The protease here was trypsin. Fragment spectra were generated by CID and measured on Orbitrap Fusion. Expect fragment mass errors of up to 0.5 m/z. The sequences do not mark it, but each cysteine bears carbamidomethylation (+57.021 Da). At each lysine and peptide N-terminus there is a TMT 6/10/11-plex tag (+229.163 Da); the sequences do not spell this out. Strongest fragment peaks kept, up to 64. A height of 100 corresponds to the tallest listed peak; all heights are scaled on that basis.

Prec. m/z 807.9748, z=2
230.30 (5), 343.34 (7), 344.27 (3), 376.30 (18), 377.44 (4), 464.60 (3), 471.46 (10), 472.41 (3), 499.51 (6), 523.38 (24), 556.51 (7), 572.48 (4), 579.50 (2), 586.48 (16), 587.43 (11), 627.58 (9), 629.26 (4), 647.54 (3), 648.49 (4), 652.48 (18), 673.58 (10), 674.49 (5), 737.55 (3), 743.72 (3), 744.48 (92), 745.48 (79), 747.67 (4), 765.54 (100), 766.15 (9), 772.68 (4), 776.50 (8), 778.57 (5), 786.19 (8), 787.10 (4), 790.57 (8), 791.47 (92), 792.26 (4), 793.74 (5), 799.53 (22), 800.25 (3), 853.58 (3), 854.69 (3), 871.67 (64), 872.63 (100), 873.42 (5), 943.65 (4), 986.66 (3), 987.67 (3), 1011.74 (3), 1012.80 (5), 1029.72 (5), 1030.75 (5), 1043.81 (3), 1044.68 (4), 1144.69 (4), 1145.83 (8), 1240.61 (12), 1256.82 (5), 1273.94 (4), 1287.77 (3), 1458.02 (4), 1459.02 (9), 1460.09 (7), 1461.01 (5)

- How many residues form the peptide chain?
  Residues: 11.

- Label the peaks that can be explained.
  343.34 = b1 | 376.30 = y1 | 377.44 = y1 13C | 471.46 = b2 or y2-H2O | 572.48 = b3 | 586.48 = y3 | 673.58 = y4 | 674.49 = y4 13C | 744.48 = b5 | 853.58 = y6-H2O | 854.69 = y6-NH3 | 871.67 = y6 | 986.66 = y7 | 1011.74 = b8-H2O | 1029.72 = b8 | 1043.81 = y8 | 1144.69 = y9

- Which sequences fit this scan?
  LQTGDPTSPIK (prob. 0.99)

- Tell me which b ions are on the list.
  b1, b3, b5 and b8.

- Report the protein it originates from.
  Microtubule-associated tumor suppressor candidate 2 homolog (Mtus2, Q3UHD3), residues 1317 to 1327.

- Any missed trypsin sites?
  Missed cleavages: none.